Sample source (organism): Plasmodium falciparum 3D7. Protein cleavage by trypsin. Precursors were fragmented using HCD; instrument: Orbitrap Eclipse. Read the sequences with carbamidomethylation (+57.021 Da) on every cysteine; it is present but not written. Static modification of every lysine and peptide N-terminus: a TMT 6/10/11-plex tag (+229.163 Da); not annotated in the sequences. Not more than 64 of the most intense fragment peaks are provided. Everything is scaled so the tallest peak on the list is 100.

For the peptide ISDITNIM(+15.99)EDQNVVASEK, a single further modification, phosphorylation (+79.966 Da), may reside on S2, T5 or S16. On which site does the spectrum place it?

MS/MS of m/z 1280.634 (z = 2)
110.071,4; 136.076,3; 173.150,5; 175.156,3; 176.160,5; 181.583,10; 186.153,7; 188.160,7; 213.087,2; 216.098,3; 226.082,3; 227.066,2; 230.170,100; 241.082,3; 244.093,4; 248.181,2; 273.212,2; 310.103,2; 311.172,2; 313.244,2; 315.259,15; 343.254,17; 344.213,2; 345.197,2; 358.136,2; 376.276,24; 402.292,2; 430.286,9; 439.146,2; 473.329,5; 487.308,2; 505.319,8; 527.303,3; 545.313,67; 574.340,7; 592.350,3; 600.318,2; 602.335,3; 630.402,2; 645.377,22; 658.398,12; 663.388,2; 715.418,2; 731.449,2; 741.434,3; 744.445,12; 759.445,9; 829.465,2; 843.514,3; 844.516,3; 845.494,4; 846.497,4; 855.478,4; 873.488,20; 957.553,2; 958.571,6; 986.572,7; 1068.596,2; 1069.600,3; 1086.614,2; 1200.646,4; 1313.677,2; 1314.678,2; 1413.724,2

It is S16, and not T5, that fits b5 at 759.445, b6 at 873.488 and b7 at 986.572. Ion(s) b3 at 545.313, b4 at 658.398 and b6 at 873.488: match for S16, no match for S2. The location is S16: ISDITNIM(+15.99)EDQNVVAS(+79.97)EK.

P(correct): 99%
Peaks accounted for:
376.276: y1
505.319: y2
343.254: b1
430.286: b2
545.313: b3
658.398: b4
759.445: b5
873.488: b6
986.572: b7
487.308: y2-H2O
574.340: y3-H3PO4
645.377: y4-H3PO4
744.445: y5-H3PO4
843.514: y6-H3PO4
957.553: y7-H3PO4
1200.646: y9-H3PO4
527.303: b3-H2O
741.434: b5-H2O
855.478: b6-H2O
1313.677: b10-CH4SO
315.259: a1
402.292: a2
630.402: a4
731.449: a5
845.494: a6
958.571: a7
216.098: int(TN)
244.093: int(DQ)
358.136: int(DQN)
230.170: whole tag
846.497: a6 iso1
1314.678: b10-CH4SO iso1